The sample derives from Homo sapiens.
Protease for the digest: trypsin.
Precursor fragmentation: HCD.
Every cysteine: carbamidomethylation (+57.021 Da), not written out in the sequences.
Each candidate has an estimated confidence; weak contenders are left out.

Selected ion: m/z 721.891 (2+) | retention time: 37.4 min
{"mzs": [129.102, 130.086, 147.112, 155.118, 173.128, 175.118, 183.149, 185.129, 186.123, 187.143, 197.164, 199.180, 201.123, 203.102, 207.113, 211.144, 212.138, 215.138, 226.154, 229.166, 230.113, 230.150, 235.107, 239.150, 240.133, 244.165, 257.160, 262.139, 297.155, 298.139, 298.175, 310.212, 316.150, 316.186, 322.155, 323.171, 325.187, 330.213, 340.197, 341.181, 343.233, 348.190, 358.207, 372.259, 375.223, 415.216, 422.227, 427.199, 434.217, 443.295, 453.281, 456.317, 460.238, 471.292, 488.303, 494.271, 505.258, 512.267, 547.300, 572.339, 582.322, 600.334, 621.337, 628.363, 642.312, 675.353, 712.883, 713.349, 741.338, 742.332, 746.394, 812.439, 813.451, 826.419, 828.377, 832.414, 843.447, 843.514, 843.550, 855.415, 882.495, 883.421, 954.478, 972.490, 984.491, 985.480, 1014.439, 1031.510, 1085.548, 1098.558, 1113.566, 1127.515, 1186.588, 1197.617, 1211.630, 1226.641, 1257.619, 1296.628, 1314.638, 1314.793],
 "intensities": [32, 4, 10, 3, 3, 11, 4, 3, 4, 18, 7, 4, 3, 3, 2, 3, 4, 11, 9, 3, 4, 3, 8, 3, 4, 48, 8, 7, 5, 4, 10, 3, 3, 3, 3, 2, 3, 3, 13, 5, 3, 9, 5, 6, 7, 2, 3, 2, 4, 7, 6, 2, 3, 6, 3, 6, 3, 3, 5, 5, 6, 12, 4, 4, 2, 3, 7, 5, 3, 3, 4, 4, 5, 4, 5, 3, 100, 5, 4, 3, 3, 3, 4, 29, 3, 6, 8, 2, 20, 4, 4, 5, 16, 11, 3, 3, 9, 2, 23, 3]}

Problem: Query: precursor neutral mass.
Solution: That works out to 1441.767 Da: (m/z − 1.00728) × 2.

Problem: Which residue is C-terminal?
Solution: Arginine, symbol R.

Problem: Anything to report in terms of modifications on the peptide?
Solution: No, none to report.

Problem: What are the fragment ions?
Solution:
- y_1 +R, 175.118
- y_4 +GMA, 434.217
- y_5 +L, 547.300
- y_6 +Q, 675.353
- y_7 +A, 746.394
- y_8 +P, 843.447
- y_8(2+), 422.227
- y_9 +E, 972.490
- b_2 +KG, 186.123
- b_3 +A, 257.160
- b_4 +T, 358.207
- b_5 +L, 471.292
- b_6 +E, 600.334
- b_12, 1197.617
- y_8-17, 826.419
- y_9-18, 954.478
- b_3-18, 239.150
- b_3-17, 240.133
- b_4-18, 340.197
- b_4-17, 341.181
- b_5-18, 453.281
- b_6-18, 582.322
- a_3, 229.166
- a_4, 330.213
- a_5, 443.295
- a_6, 572.339
- prec-18(2+), 712.883
- int GAT, 230.113
- int PAQ, 297.155
- int EPA, 298.139
- int ATLE, 415.216

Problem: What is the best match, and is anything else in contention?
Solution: KGATLEPAQLGMAR (almost certain, 99%)
Probably mixed in: KTLLGDGPVVTDPK (2+, m/z 720.41): y_1 147.112, b_2 230.150, y_2 244.165, b_3 343.233, b_4 456.317, y_4 460.238, b_6 628.363, y_10 984.491